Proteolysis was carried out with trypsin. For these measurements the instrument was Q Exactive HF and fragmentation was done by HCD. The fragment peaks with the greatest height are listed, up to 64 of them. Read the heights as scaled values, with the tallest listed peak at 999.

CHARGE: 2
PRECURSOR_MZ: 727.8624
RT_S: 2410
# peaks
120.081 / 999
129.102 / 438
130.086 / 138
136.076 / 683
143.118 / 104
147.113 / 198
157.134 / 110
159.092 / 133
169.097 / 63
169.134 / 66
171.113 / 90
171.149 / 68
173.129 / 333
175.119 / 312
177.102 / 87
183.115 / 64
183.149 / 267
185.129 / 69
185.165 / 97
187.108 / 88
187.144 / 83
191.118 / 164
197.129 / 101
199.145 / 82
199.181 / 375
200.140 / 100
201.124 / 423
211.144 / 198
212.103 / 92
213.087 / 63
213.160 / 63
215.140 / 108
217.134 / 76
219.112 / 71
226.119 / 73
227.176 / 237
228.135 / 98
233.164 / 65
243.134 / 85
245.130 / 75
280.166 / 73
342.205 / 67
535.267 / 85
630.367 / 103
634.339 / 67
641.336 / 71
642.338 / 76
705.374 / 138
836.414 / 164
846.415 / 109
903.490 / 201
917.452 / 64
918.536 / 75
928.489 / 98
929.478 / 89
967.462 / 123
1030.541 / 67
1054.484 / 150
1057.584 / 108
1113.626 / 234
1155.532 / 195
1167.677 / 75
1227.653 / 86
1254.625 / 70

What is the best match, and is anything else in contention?
SLVTSMMAVTMQR
Probability: 99%

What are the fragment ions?
* 173.13 = a2
* 175.12 = y1
* 183.12 = b2-H2O
* 201.12 = b2
* 535.27 = y4
* 634.34 = y5
* 705.37 = y6
* 836.41 = y7
* 967.46 = y8
* 1054.48 = y9
* 1155.53 = y10